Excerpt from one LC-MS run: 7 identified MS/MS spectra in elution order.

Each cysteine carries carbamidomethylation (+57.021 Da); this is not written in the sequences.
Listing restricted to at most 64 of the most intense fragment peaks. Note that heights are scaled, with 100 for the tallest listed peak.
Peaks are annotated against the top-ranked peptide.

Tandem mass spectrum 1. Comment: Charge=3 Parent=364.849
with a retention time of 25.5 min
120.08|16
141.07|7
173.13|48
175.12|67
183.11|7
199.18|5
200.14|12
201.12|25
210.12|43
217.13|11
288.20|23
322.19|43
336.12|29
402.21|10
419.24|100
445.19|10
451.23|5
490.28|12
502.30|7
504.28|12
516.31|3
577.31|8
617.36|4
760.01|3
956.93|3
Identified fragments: 175.12 (y1 +R), 322.19 (y2 +F), 419.24 (y3 +P), 210.12 (y3^2), 490.28 (y4 +A), 577.31 (y5 +S), 201.12 (b2 +TV), 445.19 (b4 +ED), 402.21 (y3-NH3), 183.11 (b2-H2O), 173.13 (a2), 120.08 (imm. F)
Candidate sequences:
- TVEDASAPFR | confident
Cleavages seen: 7 of 9
Observed mass: 1091.525 Da
Stretches of unproven order: T1-V2, E3-D4

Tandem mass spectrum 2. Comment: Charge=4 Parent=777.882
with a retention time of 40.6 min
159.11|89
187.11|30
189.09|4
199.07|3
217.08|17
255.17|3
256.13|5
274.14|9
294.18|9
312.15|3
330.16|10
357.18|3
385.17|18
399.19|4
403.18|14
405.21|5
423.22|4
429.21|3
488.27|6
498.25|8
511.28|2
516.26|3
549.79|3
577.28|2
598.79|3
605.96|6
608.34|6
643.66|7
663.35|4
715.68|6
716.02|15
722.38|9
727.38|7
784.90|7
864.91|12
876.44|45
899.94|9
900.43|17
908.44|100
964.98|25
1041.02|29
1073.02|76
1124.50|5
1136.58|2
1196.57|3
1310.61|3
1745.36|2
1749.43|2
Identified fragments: 549.79 (y8^2), 663.35 (y11^2 +AGV), 727.38 (y12^2 +Q), 784.90 (y13^2 +D), 864.91 (y14^2 +C), 900.43 (y15^2 +A), 1196.57 (b12), 598.79 (b12^2)
Candidate sequences:
- YATDGRTAAAFALACDQAGVPLQRYEHR | fairly confident
Cleavages seen: 7 of 27
Observed mass: 3107.499 Da
Stretches of unproven order: Y1-A12, A18-V20, P21-R28

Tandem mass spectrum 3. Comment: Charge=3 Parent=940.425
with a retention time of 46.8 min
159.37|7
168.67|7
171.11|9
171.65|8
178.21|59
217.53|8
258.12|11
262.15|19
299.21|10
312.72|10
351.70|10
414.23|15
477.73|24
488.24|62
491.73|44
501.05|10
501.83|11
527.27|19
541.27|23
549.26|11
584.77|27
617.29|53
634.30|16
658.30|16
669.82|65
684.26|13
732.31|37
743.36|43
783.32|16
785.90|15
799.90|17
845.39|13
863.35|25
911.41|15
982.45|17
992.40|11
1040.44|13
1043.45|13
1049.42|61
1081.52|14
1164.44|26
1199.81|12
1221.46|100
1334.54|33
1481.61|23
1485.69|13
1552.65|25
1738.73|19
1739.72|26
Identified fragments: 262.15 (y2 +SR), 488.24 (y4 +PE), 617.29 (y5 +E), 732.31 (y6 +D), 863.35 (y7 +M), 992.40 (y8 +E), 1049.42 (y9 +G), 1164.44 (y10 +D), 1221.46 (y11 +G), 1334.54 (y12 +L), 1481.61 (y13 +F), 1552.65 (y14 +A), 1738.73 (y15 +W), 171.11 (b2 +GI), 299.21 (b3 +K), 414.23 (b4 +D), 845.39 (b8), 982.45 (b9 +H), 491.73 (b9^2), 1081.52 (b10 +V), 541.27 (b10^2), 634.30 (b11^2 +W), 669.82 (b12^2 +A), 743.36 (b13^2 +F), 799.90 (b14^2 +L), 1043.45 (y18-NH3^2), 258.12 (internal-WA), 1739.72 (y15+i)
Candidate sequences:
- GIKDTSDQHVWAFLGDGEMDEPESR | confident
Cleavages seen: 18 of 24
Observed mass: 2818.253 Da
Stretches of unproven order: G1-I2, T5-Q8, P22-E23, S24-R25

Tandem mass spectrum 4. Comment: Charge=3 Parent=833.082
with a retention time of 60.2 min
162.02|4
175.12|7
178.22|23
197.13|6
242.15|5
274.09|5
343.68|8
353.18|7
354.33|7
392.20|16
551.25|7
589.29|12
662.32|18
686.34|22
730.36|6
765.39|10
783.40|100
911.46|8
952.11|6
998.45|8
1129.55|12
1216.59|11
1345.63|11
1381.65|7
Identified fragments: 175.12 (y1 +R), 589.29 (y5), 686.34 (y6 +P), 343.68 (y6^2), 783.40 (y7 +P), 392.20 (y7^2), 911.46 (y8 +Q), 1129.55 (b9), 1216.59 (b10 +S), 1345.63 (b11 +E), 765.39 (y7-H2O), 998.45 (b8-H2O), 242.15 (internal-LQ)
Candidate sequences:
- ELEEIRDMISELQQPPPTTDR | fairly confident
Cleavages seen: 8 of 20
Observed mass: 2496.224 Da
Stretches of unproven order: E1-I9, L12-Q13, P17-D20

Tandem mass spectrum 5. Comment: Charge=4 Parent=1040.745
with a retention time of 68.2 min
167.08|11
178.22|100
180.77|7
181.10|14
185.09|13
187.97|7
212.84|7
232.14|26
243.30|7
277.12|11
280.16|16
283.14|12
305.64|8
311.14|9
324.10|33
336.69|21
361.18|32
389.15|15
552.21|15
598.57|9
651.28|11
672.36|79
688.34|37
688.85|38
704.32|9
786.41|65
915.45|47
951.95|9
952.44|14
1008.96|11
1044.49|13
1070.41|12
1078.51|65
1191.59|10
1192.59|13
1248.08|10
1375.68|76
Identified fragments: 232.14 (y2 +GR), 361.18 (y3 +E), 181.10 (y3^2), 672.36 (y6 +PTI), 336.69 (y6^2), 786.41 (y7 +N), 915.45 (y8 +E), 1078.51 (y9 +Y), 1191.59 (y10 +L), 1375.68 (y12 +PS), 688.34 (y12^2), 324.10 (b2 +YC), 552.21 (b4 +LD), 651.28 (b5 +V), 167.08 (internal-PS-H2O), 185.09 (internal-PS), 277.12 (internal-FE), 283.14 (internal-YF-CO), 311.14 (internal-YF), 389.15 (internal-CLD), 704.32 (internal-PSLYEN), 688.85 (y12^2+i), 1192.59 (y10+i)
Candidate sequences:
- YCLDVGLDKYGQGVGNYLATGTYFEPSLYENPTIEGR | fairly confident
Cleavages seen: 11 of 36
Observed mass: 4158.951 Da
Stretches of unproven order: Y1-C2, L3-D4, G6-E25, P26-S27, P32-I34, G36-R37

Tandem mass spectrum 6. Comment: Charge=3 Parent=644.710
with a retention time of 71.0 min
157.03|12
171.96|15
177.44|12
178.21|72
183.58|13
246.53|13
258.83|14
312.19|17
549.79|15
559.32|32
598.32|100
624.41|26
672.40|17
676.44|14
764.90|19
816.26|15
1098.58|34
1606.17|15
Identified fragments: 559.32 (y5), 672.40 (y6 +L), 1098.58 (y10), 549.79 (y10^2), 598.32 (y11^2 +P), 624.41 (b7)
Candidate sequences:
- LGAVAVLIPPDVDLAEAIR | fairly confident
Cleavages seen: 5 of 18
Observed mass: 1931.108 Da
Stretches of unproven order: L1-L7, P10-D13, A15-R19

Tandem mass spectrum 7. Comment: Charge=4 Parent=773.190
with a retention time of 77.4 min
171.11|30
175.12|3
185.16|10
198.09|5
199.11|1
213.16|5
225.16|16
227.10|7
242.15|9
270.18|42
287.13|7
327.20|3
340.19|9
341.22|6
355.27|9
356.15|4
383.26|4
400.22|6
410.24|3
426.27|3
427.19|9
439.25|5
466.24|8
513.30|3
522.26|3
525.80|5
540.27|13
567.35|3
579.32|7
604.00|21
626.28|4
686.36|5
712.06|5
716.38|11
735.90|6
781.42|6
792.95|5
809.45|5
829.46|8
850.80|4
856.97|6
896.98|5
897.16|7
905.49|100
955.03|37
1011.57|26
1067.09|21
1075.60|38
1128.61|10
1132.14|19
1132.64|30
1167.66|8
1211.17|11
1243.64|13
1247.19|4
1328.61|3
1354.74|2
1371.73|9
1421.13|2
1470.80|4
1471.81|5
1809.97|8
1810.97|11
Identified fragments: 175.12 (y1 +R), 466.24 (y3 +YQ), 579.32 (y4 +L), 716.38 (y5 +H), 829.46 (y6 +L), 1128.61 (y9 +VAE), 1243.64 (y10 +D), 1371.73 (y11 +K), 686.36 (y11^2), 1470.80 (y12 +V), 735.90 (y12^2), 856.97 (y14^2 +EI), 1809.97 (y15 +P), 905.49 (y15^2), 604.00 (y15^3), 955.03 (y16^2 +V), 1011.57 (y17^2 +I), 1075.60 (y18^2 +Q), 1132.14 (y19^2 +I), 1167.66 (y20^2 +A), 1211.17 (y21^2 +S), 171.11 (b2 +VA), 270.18 (b3 +V), 383.26 (b4 +I), 896.98 (y15-NH3^2), 1067.09 (y18-NH3^2), 809.45 (b10-H2O), 1247.19 (b25-H2O^2), 355.27 (a4), 185.16 (internal-VI-CO), 199.11 (internal-PE-CO), 213.16 (internal-VI), 227.10 (internal-PE), 242.15 (internal-IQ), 287.13 (internal-GTGA), 340.19 (internal-PEI), 341.22 (internal-QIV), 400.22 (internal-SAIQ), 426.27 (internal-AIQI), 439.25 (internal-IVPE), 567.35 (internal-PEIVK), 1132.64 (y19^2+i), 1471.81 (y12+i), 1810.97 (y15+i)
Candidate sequences:
- VAVIGTGASAIQIVPEIVKDVAELHLYQR | confident
Cleavages seen: 20 of 28
Observed mass: 3088.731 Da
Stretches of unproven order: V1-A2, G5-A8, E16-I17, V21-E23, Y27-Q28

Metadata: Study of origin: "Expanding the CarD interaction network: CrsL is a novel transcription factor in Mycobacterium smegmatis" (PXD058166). The sample was taken from Mycolicibacterium smegmatis. Recorded for this sample: material: cells; genotype: ApeB-FLAG; treatment: anhydrotetracycline induction; dose: 10 ng/mL anhydrotetracycline; time: stationary phase (24 h); medium: Middlebrook 7H9 with 0.2% glycerol and 0.05% Tween 80; extract: anti-FLAG immunoprecipitation eluate. The protease here was trypsin. Mass spectrometer: Orbitrap Fusion Lumos. Fragmentation method: HCD.